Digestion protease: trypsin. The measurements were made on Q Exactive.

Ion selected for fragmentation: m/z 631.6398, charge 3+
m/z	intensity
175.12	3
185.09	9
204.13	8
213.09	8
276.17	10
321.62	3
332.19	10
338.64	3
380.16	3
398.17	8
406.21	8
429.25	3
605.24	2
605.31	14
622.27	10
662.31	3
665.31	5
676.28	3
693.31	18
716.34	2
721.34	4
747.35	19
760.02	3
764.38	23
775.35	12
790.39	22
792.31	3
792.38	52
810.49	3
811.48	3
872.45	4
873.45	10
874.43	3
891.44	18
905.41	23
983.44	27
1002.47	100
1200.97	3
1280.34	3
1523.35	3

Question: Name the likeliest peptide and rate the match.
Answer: {"ANGNHQAVVPDGQLC[Carbamidomethyl]GAGK": "firm"}

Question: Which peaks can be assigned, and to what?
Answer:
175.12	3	unassigned
185.09	9	internal-PD-CO
204.13	8	y2
213.09	8	internal-PD
276.17	10	unassigned
321.62	3	unassigned
332.19	10	y4
338.64	3	b7-NH3 2+
380.16	3	unassigned
398.17	8	internal-PDGQ
406.21	8	unassigned
429.25	3	unassigned
605.24	2	b6-NH3
605.31	14	y6
622.27	10	b6
662.31	3	unassigned
665.31	5	a7
676.28	3	b7-NH3
693.31	18	b7
716.34	2	y7-NH3
721.34	4	unassigned
747.35	19	unassigned
760.02	3	unassigned
764.38	23	a8
775.35	12	b8-NH3
790.39	22	y8
792.31	3	unassigned
792.38	52	b8
810.49	3	unassigned
811.48	3	unassigned
872.45	4	unassigned
873.45	10	unassigned
874.43	3	unassigned
891.44	18	b9
905.41	23	y9
983.44	27	unassigned
1002.47	100	y10
1200.97	3	unassigned
1280.34	3	unassigned
1523.35	3	unassigned

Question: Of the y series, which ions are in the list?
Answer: y2, y4, y6, y8, y9 and y10.

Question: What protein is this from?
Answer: Chitin-binding protein CbpD (cbpD, Q9I589), residues 75 to 93.

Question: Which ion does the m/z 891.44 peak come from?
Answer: What appears at m/z 891.44 is b9, namely the first 9 residues (ANGNHQAVV), charge 1+.